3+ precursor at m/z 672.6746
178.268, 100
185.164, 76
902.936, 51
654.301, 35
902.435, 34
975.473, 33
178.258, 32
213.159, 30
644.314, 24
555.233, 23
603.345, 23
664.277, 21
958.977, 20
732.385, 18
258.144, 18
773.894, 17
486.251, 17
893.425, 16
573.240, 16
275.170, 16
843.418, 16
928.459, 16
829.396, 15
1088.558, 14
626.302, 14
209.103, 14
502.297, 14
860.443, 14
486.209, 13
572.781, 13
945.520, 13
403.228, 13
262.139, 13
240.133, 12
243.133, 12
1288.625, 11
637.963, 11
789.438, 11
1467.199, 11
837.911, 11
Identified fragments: 275.170 [y_2 +QK] | 403.228 [y_3 +Q] | 502.297 [y_4 +V] | 603.345 [y_5 +T] | 732.385 [y_6 +E] | 860.443 [y_7 +Q] | 975.473 [y_8 +N[Deamidated]] | 1088.558 [y_9 +I] | 1288.625 [y_11 +EA] | 837.911 [y_14^2 +EEK] | 902.435 [y_15^2 +E] | 958.977 [y_16^2 +L] | 213.159 [b_2 +VL] | 928.459 [b_8] | 258.144 [y_2-17] | 843.418 [y_7-17] | 829.396 [y_14-17^2] | 893.425 [y_15-18^2] | 185.164 [a_2] | 243.133 [int LE] | 902.936 [y_15^2 13C]
Possible peptides:
* VLEEEKEAIN[Deamidated]QETVQQK 99%
Modifications: deamidation on N10 | Molecular formula: C85H142N22O34 | Matched intensity: 53% | From protein: Microtubule-associated protein (MAP2, A0A8I5R684) | Position in protein: 489-505 | Observed mass: 2015.002 Da | Residues the ladder does not order: E4-K6, E7-A8, Q16-K17

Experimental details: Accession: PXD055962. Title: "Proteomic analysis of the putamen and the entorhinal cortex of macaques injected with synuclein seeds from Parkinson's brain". Sample details: organism: Papio (baboon). The digesting enzyme was trypsin. Instrument: Orbitrap Fusion Lumos; fragmentation: HCD.